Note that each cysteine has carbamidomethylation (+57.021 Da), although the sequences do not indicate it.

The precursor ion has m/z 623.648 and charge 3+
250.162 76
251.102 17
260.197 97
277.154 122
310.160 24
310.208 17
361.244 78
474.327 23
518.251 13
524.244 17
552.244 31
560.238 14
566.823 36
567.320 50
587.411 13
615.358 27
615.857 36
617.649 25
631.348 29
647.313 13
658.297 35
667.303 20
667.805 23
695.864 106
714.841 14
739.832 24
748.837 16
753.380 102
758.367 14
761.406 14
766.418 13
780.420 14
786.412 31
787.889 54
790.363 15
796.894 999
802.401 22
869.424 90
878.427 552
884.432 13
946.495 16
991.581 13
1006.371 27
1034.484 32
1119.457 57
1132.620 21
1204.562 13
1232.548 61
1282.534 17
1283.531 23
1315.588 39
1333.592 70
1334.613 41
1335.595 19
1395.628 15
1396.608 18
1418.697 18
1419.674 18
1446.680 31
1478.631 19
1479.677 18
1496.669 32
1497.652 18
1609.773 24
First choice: IYSDEEMREELLTIK
Match probability: 65%
Alternatives: IYSDEEMREELITIK 35%
These differ only by I and L, which have the same mass.
Observed mass: 1867.922 Da
Annotation, taking the likeliest candidate:
251.102	YS internal
260.197	y2
277.154	b2
361.244	y3
474.327	y4
566.823	y9++
567.320	y9++ M+1
587.411	y5
617.649	prec-H2O+++
631.348	y10++
695.864	y11++
753.380	y12++
787.889	y13-H2O++
796.894	y13++
869.424	y14-H2O++
878.427	y14++
1282.534	b10
1283.531	b10 M+1

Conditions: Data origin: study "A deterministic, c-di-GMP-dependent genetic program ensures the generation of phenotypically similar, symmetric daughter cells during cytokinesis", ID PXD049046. Sample from Myxococcus xanthus. Sample details: material: cells; treatment: biotin 100 µM and cephalexin 35 µg/ml; time: 4 h; medium: 1% CTT liquid medium; extract: streptavidin enrichment of biotinylated proteins, on-bead tryptic digest. Peptides were produced with trypsin as the protease. Acquisition: HCD on Orbitrap Exploris 480.